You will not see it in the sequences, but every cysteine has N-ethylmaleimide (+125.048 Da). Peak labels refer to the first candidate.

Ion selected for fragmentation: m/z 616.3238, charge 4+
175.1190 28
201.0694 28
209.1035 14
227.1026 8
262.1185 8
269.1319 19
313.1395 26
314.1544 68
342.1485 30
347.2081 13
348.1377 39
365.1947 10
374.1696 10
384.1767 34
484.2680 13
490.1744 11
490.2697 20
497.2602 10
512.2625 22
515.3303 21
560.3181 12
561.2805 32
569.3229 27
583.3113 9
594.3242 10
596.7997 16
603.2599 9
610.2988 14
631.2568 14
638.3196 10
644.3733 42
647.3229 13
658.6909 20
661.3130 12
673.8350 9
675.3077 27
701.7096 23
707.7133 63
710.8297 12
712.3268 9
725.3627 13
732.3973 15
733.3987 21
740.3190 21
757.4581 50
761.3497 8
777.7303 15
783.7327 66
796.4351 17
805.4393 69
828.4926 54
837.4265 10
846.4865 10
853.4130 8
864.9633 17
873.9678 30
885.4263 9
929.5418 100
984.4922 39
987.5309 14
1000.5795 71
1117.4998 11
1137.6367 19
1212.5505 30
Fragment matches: y1+ (175.1190), y4+ (515.3303), y5+ (644.3733), y6+ (757.4581), y7+ (828.4926), y8+ (929.5418), y9+ (1000.5795), y10+ (1137.6367), y10++ (569.3229), y14++ (805.4393), y15++ (873.9678), y18++ (987.5309), y18+++ (658.6909), y19+++ (707.7133), y20+++ (783.7327), b2+ (342.1485), b5+ (603.2599), y10-H2O++ (560.3181), y14-H2O++ (796.4351), y15-H2O++ (864.9633), a2+ (314.1544), int HA (209.1035), int PE (227.1026), int FGG (262.1185), int GGIH (365.1947), int PEF (374.1696), int CFGG (490.1744), int PEFVH (610.2988)
Proposed sequence: ICFGGIHPEFVHATAIENLIR - 99%
Mods: only the fixed ones | Calculated monoisotopic mass: 2461.2576 Da | Precursor mass error: +3.4 ppm | Explained intensity: 59% | Cleavages seen: 14 of 20 | Protein: Aldehyde oxidase 1 (AOX1, Q9VF53) | Taxon: Drosophila melanogaster | Observed mass: 2461.266 Da | Order not shown by the fragments: P8-V11, N18-I20

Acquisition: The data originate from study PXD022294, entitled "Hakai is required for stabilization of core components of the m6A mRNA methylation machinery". This sample is of Drosophila melanogaster origin. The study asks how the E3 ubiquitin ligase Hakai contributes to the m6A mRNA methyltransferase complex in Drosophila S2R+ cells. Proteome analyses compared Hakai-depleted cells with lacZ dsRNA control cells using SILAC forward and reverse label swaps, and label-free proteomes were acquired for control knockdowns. The sample: strain: S2R+; material: cells; genotype: control knockdown (lacZ dsRNA). The digesting enzyme was trypsin. Fragment spectra were generated by HCD and measured on Q Exactive Plus.